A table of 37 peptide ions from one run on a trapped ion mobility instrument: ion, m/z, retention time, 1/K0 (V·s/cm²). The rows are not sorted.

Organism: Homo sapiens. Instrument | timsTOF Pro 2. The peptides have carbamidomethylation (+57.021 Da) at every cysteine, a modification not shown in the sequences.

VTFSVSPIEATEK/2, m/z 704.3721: 65.1 min, 1/K0 0.996
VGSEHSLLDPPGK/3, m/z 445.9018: 42.3 min, 1/K0 0.793
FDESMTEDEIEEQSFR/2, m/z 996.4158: 69.2 min, 1/K0 1.152
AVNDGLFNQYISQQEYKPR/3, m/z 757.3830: 68.5 min, 1/K0 1.014
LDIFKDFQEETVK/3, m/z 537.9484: 76.4 min, 1/K0 0.849
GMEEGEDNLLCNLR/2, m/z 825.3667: 69.2 min, 1/K0 1.059
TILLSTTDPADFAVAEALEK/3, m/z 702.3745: 94.9 min, 1/K0 0.990
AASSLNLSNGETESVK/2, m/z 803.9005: 46.8 min, 1/K0 1.067
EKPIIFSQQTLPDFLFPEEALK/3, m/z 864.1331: 100.3 min, 1/K0 1.016
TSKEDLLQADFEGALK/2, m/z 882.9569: 70.4 min, 1/K0 1.119
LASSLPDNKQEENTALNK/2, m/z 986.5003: 41.5 min, 1/K0 1.161
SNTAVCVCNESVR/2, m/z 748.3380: 38.4 min, 1/K0 1.011
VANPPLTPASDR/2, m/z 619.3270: 40.9 min, 1/K0 0.952
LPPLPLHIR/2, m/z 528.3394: 66.1 min, 1/K0 0.919
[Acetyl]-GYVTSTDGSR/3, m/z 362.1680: 40.0 min, 1/K0 0.710
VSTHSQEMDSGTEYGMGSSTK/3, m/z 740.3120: 37.3 min, 1/K0 0.930
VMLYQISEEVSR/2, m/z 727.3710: 69.4 min, 1/K0 1.039
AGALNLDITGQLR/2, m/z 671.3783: 73.5 min, 1/K0 0.990
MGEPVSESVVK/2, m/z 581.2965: 45.5 min, 1/K0 0.911
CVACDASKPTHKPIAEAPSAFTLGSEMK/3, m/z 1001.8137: 57.1 min, 1/K0 1.107
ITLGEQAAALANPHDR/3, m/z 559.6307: 58.0 min, 1/K0 0.917
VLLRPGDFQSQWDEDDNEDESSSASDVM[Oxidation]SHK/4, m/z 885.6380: 64.1 min, 1/K0 1.048
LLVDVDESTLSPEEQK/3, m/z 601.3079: 69.6 min, 1/K0 0.898
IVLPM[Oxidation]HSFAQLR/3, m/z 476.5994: 60.3 min, 1/K0 0.814
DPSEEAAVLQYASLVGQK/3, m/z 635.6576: 86.3 min, 1/K0 0.917
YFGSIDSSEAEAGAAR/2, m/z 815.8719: 54.7 min, 1/K0 1.081
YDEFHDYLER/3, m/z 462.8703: 55.9 min, 1/K0 0.799
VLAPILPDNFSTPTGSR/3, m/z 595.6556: 80.6 min, 1/K0 0.824
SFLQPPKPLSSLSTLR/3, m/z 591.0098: 77.2 min, 1/K0 0.856
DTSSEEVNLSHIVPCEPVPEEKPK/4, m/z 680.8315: 67.4 min, 1/K0 0.981
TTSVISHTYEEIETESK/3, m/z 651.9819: 59.3 min, 1/K0 0.922
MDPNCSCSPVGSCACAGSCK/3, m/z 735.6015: 39.9 min, 1/K0 0.931
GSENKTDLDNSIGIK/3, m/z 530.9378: 44.0 min, 1/K0 0.827
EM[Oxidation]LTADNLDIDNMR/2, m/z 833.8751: 66.5 min, 1/K0 1.083
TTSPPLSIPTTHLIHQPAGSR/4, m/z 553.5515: 60.5 min, 1/K0 0.901
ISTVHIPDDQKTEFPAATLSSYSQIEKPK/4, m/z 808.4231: 69.6 min, 1/K0 1.104
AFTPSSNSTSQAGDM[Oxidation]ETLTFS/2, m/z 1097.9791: 70.3 min, 1/K0 1.211